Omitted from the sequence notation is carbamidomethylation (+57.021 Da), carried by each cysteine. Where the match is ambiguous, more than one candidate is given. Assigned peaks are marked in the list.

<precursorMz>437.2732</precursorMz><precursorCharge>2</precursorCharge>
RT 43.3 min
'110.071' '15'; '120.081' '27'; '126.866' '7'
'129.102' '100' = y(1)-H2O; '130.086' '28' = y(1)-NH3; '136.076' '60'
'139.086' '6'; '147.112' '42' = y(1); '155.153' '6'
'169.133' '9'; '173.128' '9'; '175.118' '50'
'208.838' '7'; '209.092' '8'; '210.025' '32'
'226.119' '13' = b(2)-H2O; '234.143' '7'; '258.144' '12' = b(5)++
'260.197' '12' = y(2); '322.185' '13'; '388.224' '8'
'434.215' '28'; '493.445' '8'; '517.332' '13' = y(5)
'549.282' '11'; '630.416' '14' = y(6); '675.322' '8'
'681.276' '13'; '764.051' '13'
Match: DKITGVIK (90%)
PTMs: none

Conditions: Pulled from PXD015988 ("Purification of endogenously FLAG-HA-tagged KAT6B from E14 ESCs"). The biological material was derived from Mus musculus. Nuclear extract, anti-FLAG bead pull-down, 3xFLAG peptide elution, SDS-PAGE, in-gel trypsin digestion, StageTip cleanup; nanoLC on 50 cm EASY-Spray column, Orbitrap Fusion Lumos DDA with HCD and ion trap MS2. Recorded for this sample: strain: E14 embryonic stem cells; material: nuclear extract; genotype: endogenous N-terminal FLAG-HA-tagged Kat6b; treatment: FLAG affinity purification, bait KAT6B; extract: anti-FLAG pull-down eluate, in-gel trypsin digest. The proteins underwent trypsin digestion. Acquisition details: instrument Orbitrap Fusion Lumos, fragmentation HCD.